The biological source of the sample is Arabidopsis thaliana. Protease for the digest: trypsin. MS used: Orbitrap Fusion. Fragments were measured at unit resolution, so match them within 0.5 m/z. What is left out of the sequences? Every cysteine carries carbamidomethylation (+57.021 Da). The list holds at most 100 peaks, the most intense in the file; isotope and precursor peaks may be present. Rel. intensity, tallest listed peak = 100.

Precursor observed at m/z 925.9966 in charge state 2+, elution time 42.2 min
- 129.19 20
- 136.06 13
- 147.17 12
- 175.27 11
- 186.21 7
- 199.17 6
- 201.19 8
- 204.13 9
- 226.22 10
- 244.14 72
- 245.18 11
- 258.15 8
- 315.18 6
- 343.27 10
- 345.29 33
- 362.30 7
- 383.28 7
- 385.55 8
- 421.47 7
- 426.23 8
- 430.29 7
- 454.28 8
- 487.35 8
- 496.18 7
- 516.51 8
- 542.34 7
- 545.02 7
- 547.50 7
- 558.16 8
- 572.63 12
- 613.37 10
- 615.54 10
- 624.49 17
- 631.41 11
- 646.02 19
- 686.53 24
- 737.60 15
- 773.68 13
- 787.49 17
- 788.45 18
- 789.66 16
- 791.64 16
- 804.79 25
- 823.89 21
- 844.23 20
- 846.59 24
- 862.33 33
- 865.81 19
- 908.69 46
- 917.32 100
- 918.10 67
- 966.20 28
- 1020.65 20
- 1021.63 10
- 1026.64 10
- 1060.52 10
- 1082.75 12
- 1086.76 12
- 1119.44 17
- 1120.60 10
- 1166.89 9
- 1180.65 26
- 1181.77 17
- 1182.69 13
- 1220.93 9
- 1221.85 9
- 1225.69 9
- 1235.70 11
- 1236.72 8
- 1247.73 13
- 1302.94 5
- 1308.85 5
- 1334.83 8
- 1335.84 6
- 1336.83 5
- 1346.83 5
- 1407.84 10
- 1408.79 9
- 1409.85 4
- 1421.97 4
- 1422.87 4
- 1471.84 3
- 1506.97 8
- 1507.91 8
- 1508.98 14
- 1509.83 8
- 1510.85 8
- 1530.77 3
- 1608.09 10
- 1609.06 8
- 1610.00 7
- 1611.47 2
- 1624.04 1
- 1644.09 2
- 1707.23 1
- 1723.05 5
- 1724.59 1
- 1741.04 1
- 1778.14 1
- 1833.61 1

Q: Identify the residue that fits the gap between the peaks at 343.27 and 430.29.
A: A residue mass of 87.03, that of serine (S), matches the observed gap of 87.02.

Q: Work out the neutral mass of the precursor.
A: Applying (m/z − 1.00728) × 2 yields 1849.979 Da.

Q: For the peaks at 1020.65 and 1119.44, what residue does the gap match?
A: The distance between the peaks is 98.79, which fits the residue mass of valine (V), 99.07.

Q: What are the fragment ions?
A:
* 129.19 = y(1)-H2O
* 147.17 = y(1)
* 226.22 = b(2)-H2O or y(2)-H2O
* 244.14 = y(2) or b(2)
* 315.18 = a(3)
* 343.27 = b(3)
* 345.29 = y(3)
* 426.23 = y(4)-H2O
* 430.29 = b(4)
* 613.37 = b(6)-H2O
* 631.41 = b(6)
* 791.64 = y(7)
* 804.79 = y(15)++ or b(15)++
* 862.33 = y(16)++
* 917.32 = prec-H2O++
* 1020.65 = y(9)
* 1021.63 = y(9) M+1
* 1060.52 = b(10)
* 1119.44 = y(10)
* 1120.60 = y(10) M+1
* 1220.93 = y(11)
* 1221.85 = y(11) M+1
* 1308.85 = b(12)
* 1334.83 = y(12)
* 1335.84 = y(12) M+1
* 1407.84 = b(13)
* 1408.79 = b(13) M+1
* 1421.97 = y(13)
* 1422.87 = y(13) M+1
* 1506.97 = b(14)
* 1507.91 = b(14) M+1
* 1508.98 = y(14)
* 1509.83 = y(14) M+1
* 1608.09 = y(15) or b(15)
* 1723.05 = y(16)

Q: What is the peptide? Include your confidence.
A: KDVSSNTVQTFTVVTPK (prob. 99%)

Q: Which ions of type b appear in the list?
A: b3, b4, b6, b10, b12, b13 and b14.

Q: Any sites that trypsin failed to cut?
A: 1 found, after K1.